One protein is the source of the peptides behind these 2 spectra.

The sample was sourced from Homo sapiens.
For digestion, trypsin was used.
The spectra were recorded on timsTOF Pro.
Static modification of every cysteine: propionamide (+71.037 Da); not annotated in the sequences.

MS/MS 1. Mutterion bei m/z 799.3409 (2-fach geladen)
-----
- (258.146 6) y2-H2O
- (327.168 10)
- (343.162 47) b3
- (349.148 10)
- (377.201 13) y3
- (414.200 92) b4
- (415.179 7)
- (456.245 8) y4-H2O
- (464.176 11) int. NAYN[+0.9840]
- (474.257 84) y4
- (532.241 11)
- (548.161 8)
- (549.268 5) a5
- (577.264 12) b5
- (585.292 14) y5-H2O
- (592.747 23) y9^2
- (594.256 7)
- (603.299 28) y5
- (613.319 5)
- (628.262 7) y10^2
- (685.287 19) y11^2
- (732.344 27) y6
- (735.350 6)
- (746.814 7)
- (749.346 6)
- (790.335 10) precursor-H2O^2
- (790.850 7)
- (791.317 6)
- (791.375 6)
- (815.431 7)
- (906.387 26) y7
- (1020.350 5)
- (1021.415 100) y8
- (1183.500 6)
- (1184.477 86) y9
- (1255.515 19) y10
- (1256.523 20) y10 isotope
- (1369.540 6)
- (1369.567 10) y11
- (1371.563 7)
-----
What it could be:
- DINAYN[+0.9840]CEEPTEK	99%

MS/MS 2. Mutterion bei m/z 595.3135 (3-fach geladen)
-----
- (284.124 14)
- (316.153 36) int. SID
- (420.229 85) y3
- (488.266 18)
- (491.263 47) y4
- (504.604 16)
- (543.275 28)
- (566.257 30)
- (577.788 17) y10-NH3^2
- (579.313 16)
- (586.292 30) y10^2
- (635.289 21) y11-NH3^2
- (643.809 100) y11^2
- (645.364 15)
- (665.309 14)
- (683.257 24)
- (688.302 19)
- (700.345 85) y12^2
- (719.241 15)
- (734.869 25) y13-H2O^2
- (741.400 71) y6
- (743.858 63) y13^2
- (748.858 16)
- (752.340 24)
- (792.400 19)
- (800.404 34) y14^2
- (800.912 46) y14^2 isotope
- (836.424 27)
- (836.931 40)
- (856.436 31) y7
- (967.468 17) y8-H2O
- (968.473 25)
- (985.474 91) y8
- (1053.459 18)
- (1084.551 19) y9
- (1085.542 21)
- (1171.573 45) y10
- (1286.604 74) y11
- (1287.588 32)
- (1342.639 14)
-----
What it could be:
- IALSIDSVEDHLAWSK	99%

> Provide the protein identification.
Peroxiredoxin-6 (PRDX6, P30041).

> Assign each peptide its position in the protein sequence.
IALSIDSVEDHLAWSK (69-84), DINAYNCEEPTEK (85-97).

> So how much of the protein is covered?
They account for 29 of the protein's 224 residues (13%).